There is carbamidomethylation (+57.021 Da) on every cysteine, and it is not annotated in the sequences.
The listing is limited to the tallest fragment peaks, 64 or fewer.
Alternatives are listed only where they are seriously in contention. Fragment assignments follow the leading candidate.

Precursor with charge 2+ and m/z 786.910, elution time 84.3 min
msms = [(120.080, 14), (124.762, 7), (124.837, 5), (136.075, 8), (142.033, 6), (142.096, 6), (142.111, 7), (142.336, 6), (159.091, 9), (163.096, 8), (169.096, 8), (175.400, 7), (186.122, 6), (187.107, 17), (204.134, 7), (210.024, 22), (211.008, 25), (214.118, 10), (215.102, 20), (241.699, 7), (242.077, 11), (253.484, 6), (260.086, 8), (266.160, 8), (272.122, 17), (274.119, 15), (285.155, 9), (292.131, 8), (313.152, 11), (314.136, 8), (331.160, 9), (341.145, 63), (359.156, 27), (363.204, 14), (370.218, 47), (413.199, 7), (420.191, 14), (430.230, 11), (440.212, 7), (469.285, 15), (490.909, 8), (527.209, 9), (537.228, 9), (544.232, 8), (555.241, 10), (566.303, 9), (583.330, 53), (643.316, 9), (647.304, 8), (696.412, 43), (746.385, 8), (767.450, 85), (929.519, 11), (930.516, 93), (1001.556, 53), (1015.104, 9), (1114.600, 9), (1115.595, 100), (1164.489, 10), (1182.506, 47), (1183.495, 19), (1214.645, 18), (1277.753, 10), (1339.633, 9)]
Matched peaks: 370.22 -> y3 +SQK(+8), 469.29 -> y4 +V, 583.33 -> y5 +N, 696.41 -> y6 +I, 767.45 -> y7 +A, 930.52 -> y8 +Y, 1001.56 -> y9 +A, 1115.60 -> y10 +N, 215.10 -> b2 +VD, 272.12 -> b3 +G, 359.16 -> b4 +S, 266.16 -> y2-17, 566.30 -> y5-17, 341.15 -> b4-18, 440.21 -> b5-18, 555.24 -> b6-17, 187.11 -> a2, 331.16 -> a4, 186.12 -> internal VN-28, 214.12 -> internal VN, 242.08 -> internal DGS-18, 260.09 -> internal DGS, 285.16 -> internal VNA, 420.19 -> internal NAYA, 136.08 -> immonium Y
Rank 1: VDGSVNAYAINVSQK(+8), probability 99%
Modified residues: a heavy SILAC label on K15
Elemental formula: C61[13C]6H109N17[15N]2O24
Monoisotopic mass: 1571.8035 Da
Share of listed intensity explained: 64%
Cleavages seen: 11 of 14
Species: Homo sapiens
Order taken from the database: V1-D2, S13-K15

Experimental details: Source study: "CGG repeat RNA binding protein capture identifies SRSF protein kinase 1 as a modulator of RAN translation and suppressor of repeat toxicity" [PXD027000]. The sample derives from Homo sapiens. Conditions of this sample: strain: HEK293T; material: cells; extract: FLAG pull-down of PP7-tagged RNA. Protein cleavage by trypsin. MS/MS on Orbitrap Fusion, fragmentation by HCD.